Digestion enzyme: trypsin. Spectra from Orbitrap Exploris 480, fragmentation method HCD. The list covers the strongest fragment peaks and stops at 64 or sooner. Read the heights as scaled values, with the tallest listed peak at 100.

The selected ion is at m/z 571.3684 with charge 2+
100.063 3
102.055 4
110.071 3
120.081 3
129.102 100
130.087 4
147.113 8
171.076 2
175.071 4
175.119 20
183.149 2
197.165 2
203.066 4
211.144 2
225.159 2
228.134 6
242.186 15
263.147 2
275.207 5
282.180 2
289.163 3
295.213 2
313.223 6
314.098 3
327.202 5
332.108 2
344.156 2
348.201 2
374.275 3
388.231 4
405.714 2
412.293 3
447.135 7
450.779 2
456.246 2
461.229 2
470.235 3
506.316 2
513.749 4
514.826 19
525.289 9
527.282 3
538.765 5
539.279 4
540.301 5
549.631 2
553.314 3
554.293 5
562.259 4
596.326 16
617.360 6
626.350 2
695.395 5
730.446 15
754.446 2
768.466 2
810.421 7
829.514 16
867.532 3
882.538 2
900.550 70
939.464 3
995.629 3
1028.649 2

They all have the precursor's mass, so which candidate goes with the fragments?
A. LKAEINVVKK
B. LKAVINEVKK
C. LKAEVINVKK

It's B: LKAVINEVKK. The b and y ion matches total 13 for A, 16 for B and 13 for C.

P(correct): 99%
Explained peaks: y1 at 147.11, y2 at 275.21, y3 at 374.28, y5 at 617.36, y6 at 730.45, y7 at 829.51, y8 at 900.55, y8^2 at 450.78, y9 at 1028.65, y9^2 at 514.83, b2 at 242.19, b3 at 313.22, b4 at 412.29, b7 at 768.47, b8 at 867.53, b9 at 995.63, y1-H2O at 129.10, y1-NH3 at 130.09, y8-H2O at 882.54, y9-NH3^2 at 506.32, b2-NH3 at 225.16, b3-H2O at 295.21, internal IN at 228.13, internal VIN at 327.20, internal VINE at 456.25, imm E at 102.06